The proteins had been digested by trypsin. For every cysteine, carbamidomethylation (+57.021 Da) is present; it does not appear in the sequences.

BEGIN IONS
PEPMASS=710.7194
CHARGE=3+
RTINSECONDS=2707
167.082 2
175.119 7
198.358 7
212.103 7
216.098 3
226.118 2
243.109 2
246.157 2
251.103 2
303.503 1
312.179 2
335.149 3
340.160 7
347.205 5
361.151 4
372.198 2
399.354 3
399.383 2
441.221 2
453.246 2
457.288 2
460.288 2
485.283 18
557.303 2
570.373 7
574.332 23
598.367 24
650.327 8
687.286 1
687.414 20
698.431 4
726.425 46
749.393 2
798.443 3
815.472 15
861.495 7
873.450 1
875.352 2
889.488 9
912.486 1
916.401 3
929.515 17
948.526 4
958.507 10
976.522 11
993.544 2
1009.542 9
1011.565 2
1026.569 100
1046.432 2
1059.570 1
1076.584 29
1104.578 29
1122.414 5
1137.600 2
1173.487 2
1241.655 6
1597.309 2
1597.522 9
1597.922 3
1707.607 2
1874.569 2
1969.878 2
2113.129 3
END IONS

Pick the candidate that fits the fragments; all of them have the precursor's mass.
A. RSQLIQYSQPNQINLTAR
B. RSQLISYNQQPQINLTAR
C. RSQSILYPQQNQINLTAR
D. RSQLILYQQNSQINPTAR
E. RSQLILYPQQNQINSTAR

Which one? A, RSQLIQYSQPNQINLTAR.

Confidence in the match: 0.99
Matched peaks: 175.12 [y1], 212.10 [PN internal], 216.10 [SQ internal], 226.12 [QP internal], 243.11 [NQ internal], 246.16 [y2], 251.10 [YS internal], 340.16 [QPN internal], 347.21 [y3], 372.20 [b3], 453.25 [PNQI internal], 457.29 [a4], 460.29 [y4], 485.28 [b4], 557.30 [y5-NH3], 570.37 [a5], 574.33 [y5], 598.37 [b5], 687.41 [y6], 698.43 [a6], 726.43 [b6], 798.44 [y7-NH3], 815.47 [y7], 861.50 [a7], 889.49 [b7], 912.49 [y8-NH3], 929.52 [y8], 948.53 [a8], 958.51 [b8-H2O], 976.52 [b8], 1009.54 [y9-NH3], 1026.57 [y9], 1076.58 [a9], 1104.58 [b9], 1137.60 [y10-NH3], 1241.66 [y11]